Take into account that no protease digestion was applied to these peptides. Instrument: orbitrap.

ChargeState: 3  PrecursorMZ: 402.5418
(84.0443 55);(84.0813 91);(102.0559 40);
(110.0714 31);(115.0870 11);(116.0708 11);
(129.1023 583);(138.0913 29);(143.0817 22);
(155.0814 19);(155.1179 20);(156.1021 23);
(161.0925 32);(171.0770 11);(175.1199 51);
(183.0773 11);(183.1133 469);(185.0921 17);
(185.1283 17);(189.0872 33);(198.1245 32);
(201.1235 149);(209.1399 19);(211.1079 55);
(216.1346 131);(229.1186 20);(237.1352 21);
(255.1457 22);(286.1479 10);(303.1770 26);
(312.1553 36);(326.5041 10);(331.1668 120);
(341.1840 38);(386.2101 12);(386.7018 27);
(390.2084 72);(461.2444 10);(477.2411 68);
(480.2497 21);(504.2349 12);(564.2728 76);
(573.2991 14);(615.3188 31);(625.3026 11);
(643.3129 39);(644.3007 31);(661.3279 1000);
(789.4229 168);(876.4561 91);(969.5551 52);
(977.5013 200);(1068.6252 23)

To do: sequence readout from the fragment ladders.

A precursor at m/z 402.5418 with charge 3+ means a neutral mass of 1204.604 Da.

y ladder, starting at 19.018 for water plus a proton, read from the C-terminus:
y1 175.1199: +156.1021 = R
y2 303.1770: +128.0571 = Q
y3 390.2084: +87.0314 = S
y4 477.2411: +87.0327 = S
y5 564.2728: +87.0317 = S
y6 661.3279: +97.0551 = P
y7 789.4229: +128.0950 = K
y8 876.4561: +87.0332 = S
y9 977.5013: +101.0452 = T
Going from the last y ion to the whole peptide (MH+): 228.11 = tentatively D + L/I, or E + V, or M + P, order unknown

Putting the steps together: (228.11 Da)TSKPSSSQR. This is not a full sequence.

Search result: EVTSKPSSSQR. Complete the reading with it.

228.11: EV, 228.111 by calculation
Calculated mass 1204.605 Da; observed 1204.604 Da.

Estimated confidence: 0.99
Fragment ions:
- 175.1199: y1
- 303.1770: y2
- 390.2084: y3
- 477.2411: y4
- 564.2728: y5
- 661.3279: y6
- 331.1668: y6^2+
- 789.4229: y7
- 876.4561: y8
- 977.5013: y9
- 326.5041: y9^3+
- 229.1186: b2
- 286.1479: y2-17
- 643.3129: y6-18
- 644.3007: y6-17
- 386.2101: y7-18^2+
- 386.7018: y7-17^2+
- 480.2497: y9-18^2+
- 211.1079: b2-18
- 312.1553: b3-18
- 102.0559: a1
- 201.1235: a2
- 161.0925: int(TS-28)
- 171.0770: int(TS-18)
- 185.0921: int(PS)
- 189.0872: int(TS)
- 198.1245: int(SK-18)
- 216.1346: int(SK)
- 84.0443: immonium E-18
- 84.0813: immonium K-17